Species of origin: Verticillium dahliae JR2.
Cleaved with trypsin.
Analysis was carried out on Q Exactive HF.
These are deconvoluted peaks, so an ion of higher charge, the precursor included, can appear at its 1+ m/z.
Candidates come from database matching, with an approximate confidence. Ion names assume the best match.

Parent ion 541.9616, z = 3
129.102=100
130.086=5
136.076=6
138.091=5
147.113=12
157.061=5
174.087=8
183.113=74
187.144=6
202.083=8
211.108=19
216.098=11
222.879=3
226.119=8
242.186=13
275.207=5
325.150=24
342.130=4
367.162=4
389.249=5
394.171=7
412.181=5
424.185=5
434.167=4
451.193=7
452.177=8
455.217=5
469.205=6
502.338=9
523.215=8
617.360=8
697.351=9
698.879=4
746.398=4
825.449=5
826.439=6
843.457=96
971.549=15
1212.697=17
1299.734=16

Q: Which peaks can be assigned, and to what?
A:
y1-H2O	129.10
y1-NH3	130.09
y1	147.11
internal NS-CO	174.09
a2	183.11
internal NS	202.08
b2	211.11
internal SGA	216.10
internal LK	242.19
y2	275.21
b3	325.15
internal PED	342.13
y3	389.25
b4-H2O	394.17
b4	412.18
b5-H2O	451.19
b5-NH3	452.18
internal PEDL	455.22
b5	469.21
y4	502.34
b6-NH3	523.22
y5	617.36
internal PEDLNK	697.35
y13-NH3^2	698.88
y6	746.40
y7-H2O	825.45
y7-NH3	826.44
y7	843.46
y8	971.55
y11	1212.70
y12	1299.73

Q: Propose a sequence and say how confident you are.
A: [Gln->pyro-Glu]-QVNSGALKPEDLNKK
Probability: 99%

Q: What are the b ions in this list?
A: b2, b3, b4 and b5.